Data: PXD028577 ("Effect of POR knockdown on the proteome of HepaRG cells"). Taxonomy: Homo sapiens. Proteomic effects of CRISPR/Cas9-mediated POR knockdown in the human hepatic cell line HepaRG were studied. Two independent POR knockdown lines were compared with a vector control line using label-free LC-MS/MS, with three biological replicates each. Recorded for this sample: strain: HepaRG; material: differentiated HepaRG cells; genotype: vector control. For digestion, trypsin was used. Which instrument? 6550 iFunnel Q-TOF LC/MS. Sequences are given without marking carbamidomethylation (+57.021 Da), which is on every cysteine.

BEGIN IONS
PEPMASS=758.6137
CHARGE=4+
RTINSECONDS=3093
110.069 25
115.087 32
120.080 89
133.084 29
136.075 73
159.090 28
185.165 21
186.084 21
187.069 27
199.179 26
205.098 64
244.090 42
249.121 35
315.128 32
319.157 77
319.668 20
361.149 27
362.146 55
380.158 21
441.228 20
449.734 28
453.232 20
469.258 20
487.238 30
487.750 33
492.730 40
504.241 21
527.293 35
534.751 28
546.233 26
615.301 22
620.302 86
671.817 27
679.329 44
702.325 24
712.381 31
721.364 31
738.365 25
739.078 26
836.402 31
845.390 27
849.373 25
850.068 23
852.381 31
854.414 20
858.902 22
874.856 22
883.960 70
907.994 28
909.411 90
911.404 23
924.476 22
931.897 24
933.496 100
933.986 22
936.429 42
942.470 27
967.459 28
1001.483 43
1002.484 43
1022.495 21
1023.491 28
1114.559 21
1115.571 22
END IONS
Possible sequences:
1) GVFHGIENFINEASYMSILGMTPGFGDK - 90%
Formula: C137H203N33O41S2
Calculated mass: 3030.4256 Da
Precursor error: +0.0 ppm
Intensity explained: 36%
Bond coverage: 9 of 27
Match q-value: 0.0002
From protein: Glutamate dehydrogenase 1, mitochondrial (GLUD1, P00367)
Protein's organism: Homo sapiens
Observed mass: 3030.426 Da
Residues whose order the peaks leave open: G1-H4, G5-N8, N11-E12, A13-I18, G20-T22, P23-F25, G26-K28
Ion assignments:
319.157 → y3
620.302 → y6
909.411 → y9
1022.495 → y10
441.228 → b4
854.414 → b8
1001.483 → b9
1114.559 → b10
679.329 → b12++
836.402 → b8-H2O
492.730 → b9-NH3++
315.128 → internal NEA
504.241 → internal IENF
110.069 → Imm-H
120.080 → Imm-F
136.075 → Imm-Y
1002.484 → b9 M+1
1115.571 → b10 M+1